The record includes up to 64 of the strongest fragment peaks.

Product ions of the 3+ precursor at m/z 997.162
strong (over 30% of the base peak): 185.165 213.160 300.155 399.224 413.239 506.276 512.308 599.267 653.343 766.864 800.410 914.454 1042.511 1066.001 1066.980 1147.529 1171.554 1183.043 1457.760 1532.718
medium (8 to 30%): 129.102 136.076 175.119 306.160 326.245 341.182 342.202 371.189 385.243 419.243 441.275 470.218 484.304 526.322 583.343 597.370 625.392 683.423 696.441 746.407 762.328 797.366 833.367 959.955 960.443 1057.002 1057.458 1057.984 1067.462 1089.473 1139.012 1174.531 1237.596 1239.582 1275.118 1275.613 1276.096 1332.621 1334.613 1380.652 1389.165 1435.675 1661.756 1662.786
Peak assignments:
ion	m/z
y1 +R	175.119
y2 +M	306.160
y3 +L	419.243
y4 +S	506.276
y5 +F	653.343
y6 +F	800.410
y7 +N	914.454
y8 +Q	1042.511
y9 +E	1171.554
y10 +Y	1334.613
y11 +T	1435.675
y12 +P	1532.718
y12++	766.864
y13 +E	1661.756
y15++ +KE	959.955
y17++ +PD	1066.001
y18++ +Y	1147.529
y19++ +A	1183.043
y20++ +I	1239.582
y21++ +A	1275.118
y22++ +D	1332.621
y23++ +L	1389.165
b2 +VI	213.160
b3 +L	326.245
b4 +D	441.275
b5 +A	512.308
b6 +I	625.392
b13	1457.760
y17-H2O++	1057.002
y18-NH3++	1139.012
y19-NH3++	1174.531
y23-NH3++	1380.652
a2	185.165
internal LDA	300.155
internal PDK	341.182
internal ILD	342.202
internal ILDA	413.239
internal PDKEE	599.267
immonium Y	136.076
y21++ M+1	1275.613
Suggested sequence: VILDAIAYPDKEEPTYEQNFFSLMR
How sure: almost certain, 99%
PTMs: none
Chemical formula: C137H205N31O42S
Bond coverage: 21 of 24
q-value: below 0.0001
Protein: Tat (Twin-arginine translocation) pathway signal sequence domain protein (Celly_2589, F0RIR2)
Position in protein: 141-165
Species: Cellulophaga lytica
Precursor neutral mass: 2988.464 Da
Residues whose order the peaks leave open: V1-I2, P9-D10, K11-E12

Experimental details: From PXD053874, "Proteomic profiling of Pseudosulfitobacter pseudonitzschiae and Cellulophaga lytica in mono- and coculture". Species listed for the study: Cellulophaga lytica and Pseudosulfitobacter pseudonitzschiae. Cells harvested from RMAR agar plates, lysed in SDS/DTT buffer by sonication, digested using protein aggregation capture on microparticles; nano-LC (nLC1000) Orbitrap Exploris 480 data-dependent MS/MS, label-free quantification with MaxQuant. Proteins were proteolysed with trypsin. Instrument: Orbitrap Exploris 480 (fragmentation by HCD).